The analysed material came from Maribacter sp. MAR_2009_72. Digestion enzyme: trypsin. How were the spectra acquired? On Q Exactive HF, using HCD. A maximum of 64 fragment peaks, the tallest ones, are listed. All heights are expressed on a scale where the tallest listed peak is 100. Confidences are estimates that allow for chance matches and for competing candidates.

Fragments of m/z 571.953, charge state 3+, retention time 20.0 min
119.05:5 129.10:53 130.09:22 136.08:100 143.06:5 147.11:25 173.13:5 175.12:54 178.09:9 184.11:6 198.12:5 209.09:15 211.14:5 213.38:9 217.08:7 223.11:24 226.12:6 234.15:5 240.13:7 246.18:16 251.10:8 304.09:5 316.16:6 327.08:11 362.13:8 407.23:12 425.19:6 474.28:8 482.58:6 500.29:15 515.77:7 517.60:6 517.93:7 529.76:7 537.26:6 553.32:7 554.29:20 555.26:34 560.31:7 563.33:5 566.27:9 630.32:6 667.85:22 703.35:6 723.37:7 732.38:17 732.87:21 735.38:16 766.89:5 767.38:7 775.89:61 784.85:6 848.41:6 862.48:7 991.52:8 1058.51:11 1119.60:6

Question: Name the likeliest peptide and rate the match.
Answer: YSESQKEAERVPYK (0.99)

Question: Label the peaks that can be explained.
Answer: 129.10: y1-H2O; 130.09: y1-NH3; 136.08: Y immonium; 147.11: y1; 217.08: internal-SE; 223.11: a2; 251.10: b2; 362.13: b3-H2O; 407.23: y3; 517.60: y13+++; 517.93: y13+++ iso1; 560.31: y9++; 566.27: precursor-NH3+++; 667.85: y11++; 723.37: y12-H2O++; 732.38: y12++; 732.87: y12++ iso1; 766.89: y13-H2O++; 767.38: y13-NH3++; 775.89: y13++; 862.48: y7; 991.52: y8; 1119.60: y9